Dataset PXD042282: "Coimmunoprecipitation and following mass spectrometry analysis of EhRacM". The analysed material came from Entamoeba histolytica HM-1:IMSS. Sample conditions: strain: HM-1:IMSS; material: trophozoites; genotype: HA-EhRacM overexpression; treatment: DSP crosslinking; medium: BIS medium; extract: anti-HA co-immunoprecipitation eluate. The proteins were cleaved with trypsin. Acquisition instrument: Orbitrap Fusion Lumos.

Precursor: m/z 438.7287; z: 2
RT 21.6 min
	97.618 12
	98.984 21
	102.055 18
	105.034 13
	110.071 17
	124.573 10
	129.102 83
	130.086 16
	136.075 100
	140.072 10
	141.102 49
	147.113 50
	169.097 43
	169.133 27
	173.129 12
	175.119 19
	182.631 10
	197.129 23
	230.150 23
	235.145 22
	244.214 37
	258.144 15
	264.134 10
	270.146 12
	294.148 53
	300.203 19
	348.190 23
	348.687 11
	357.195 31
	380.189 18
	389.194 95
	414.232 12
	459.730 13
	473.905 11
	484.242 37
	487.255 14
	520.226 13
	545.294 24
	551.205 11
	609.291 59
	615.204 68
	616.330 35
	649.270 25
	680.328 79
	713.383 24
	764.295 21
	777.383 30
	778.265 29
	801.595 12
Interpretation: VPATVDM[+15.9949]K (prob. 0.99)
PTMs: oxidation on M7
Elemental formula: C37H65N9O13S
Precursor mass error: +0.7 ppm
Species: Entamoeba histolytica
Measured neutral mass: 875.443 Da
Residues whose order the peaks leave open: T4-D6
Ions assigned: y1-H2O at 129.102; y1-NH3 at 130.086; y1 at 147.113; a2 at 169.133; b2 at 197.129; y2-CH4SO at 230.150; internal PAT at 270.146; y2 at 294.148; y7-CH4SO^2 at 357.195; y7-H2O^2 at 380.189; y7^2 at 389.194; internal PATVD at 484.242; y5-CH4SO at 545.294; y5 at 609.291; y6-CH4SO at 616.330; y6 at 680.328; y7-CH4SO at 713.383; y7 at 777.383